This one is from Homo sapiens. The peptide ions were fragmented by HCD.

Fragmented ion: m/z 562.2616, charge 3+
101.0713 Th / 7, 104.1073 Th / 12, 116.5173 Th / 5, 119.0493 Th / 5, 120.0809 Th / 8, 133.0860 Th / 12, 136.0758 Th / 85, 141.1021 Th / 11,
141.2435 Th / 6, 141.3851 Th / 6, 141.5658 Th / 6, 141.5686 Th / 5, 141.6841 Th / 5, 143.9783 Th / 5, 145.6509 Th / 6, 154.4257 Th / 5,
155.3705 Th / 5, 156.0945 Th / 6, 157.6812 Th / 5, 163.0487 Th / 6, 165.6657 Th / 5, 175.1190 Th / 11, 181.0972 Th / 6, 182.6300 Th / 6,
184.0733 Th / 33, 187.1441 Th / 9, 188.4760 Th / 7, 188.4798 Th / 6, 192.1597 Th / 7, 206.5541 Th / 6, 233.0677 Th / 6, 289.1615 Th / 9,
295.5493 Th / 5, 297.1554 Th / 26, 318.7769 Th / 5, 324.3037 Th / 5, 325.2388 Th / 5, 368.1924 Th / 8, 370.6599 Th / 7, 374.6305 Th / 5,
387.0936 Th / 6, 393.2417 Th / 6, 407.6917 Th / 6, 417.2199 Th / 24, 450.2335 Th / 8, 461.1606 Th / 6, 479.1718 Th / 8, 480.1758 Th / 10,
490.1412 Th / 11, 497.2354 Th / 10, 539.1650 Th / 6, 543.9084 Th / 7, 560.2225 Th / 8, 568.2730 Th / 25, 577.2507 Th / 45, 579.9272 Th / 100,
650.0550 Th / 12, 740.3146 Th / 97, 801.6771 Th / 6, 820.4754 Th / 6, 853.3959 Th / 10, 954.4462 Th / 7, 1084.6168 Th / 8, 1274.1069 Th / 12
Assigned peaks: 175.1190 y1 | 289.1615 y2 | 417.2199 y3 | 577.2507 y4 | 740.3146 y5 | 370.6599 y5^2 | 853.3959 y6 | 954.4462 y7 | 297.1554 b3 | 368.1924 b4 | 497.2354 b5 | 568.2730 b6 | 560.2225 y4-17 | 141.1021 a2 | 101.0713 immonium Q | 136.0758 immonium Y
Peptide call: PAQAEAYTIYC[Carbamidomethyl]QNR
Est. probability: 0.99
Alternatives: none in contention
Modified residues: carbamidomethylation on C11
Mass error: -2.7 ppm
Intensity explained: 47%
Backbone bonds with an ion: 11 of 13
Species: Homo sapiens
Neutral mass: 1683.763 Da
Residues whose order the peaks leave open: P1-Q3